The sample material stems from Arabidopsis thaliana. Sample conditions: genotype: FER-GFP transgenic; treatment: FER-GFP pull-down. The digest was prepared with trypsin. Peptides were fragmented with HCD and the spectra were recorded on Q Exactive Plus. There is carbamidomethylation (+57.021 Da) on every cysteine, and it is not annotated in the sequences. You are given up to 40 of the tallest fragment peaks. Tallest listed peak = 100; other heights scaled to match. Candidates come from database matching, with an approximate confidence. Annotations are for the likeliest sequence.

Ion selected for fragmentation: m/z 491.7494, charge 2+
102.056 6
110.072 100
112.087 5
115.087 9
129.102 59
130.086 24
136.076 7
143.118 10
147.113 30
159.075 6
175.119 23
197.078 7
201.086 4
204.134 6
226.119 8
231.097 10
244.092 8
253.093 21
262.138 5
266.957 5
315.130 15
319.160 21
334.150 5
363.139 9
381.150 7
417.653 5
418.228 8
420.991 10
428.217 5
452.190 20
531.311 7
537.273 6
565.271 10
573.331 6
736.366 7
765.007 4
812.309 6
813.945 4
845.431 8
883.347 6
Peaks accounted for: {"y1 +K": 147.113, "y2 +D": 262.138, "y3 +G": 319.160, "y4 +V": 418.228, "y5 +L": 531.311, "y8 +DQA": 845.431, "b2 +HD": 253.093, "b3 +Q": 381.150, "b4 +A": 452.190, "b5 +L": 565.271, "y1-18": 129.102, "y1-17": 130.086, "b3-18": 363.139, "a5": 537.273, "int. DQ": 244.092, "int. DQA": 315.130, "H immonium": 110.072}
Peptide matches:
- HDQALVGDK [very strong, 99%]
Calculated mass: 981.4880 Da; Mass error: -3.8 ppm; Share of listed intensity explained: 69%; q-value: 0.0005